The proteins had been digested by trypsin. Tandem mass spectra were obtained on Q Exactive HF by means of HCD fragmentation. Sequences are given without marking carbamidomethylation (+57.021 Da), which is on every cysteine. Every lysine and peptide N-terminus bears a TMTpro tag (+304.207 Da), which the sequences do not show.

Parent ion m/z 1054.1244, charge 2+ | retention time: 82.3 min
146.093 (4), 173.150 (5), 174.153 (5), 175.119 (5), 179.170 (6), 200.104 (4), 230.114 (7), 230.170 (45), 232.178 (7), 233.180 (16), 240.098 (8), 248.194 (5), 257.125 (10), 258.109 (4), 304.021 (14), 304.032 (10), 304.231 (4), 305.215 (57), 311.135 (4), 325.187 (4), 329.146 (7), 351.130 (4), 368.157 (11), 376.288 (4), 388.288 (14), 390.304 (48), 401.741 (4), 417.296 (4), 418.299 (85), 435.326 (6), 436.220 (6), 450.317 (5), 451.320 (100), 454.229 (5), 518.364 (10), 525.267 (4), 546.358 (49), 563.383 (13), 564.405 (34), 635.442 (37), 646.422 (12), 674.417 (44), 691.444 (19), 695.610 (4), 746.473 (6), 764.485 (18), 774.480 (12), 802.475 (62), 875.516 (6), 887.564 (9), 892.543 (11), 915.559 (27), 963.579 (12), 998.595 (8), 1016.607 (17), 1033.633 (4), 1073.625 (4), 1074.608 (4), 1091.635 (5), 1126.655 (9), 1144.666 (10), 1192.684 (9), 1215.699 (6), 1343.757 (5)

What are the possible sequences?
1. LQQQLTQAQEALK, probability 0.99

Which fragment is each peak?
internal QA 200.104; internal TQ 230.114; internal QE-H2O 240.098; internal QQ 257.125; internal QE 258.109; whole tag 305.215; internal AQE-H2O 311.135; internal AQE 329.146; a1 390.304; b1 418.299; y1 451.320; a2 518.364; b2 546.358; y2 564.405; y3 635.442; a3 646.422; b3 674.417; y4-H2O 746.473; y4 764.485; a4 774.480; b4 802.475; y5-NH3 875.516; a5 887.564; y5 892.543; b5 915.559; y6 963.579; b6-H2O 998.595; b6 1016.607; y7-H2O 1073.625; y7-NH3 1074.608; y7 1091.635; b7-H2O 1126.655; b7 1144.666; y8 1192.684; b8 1215.699; b9 1343.757

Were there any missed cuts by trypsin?
No, none.

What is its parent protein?
Transducin beta-like protein 2 (Tbl2, A6J0E6), residues 423 to 435.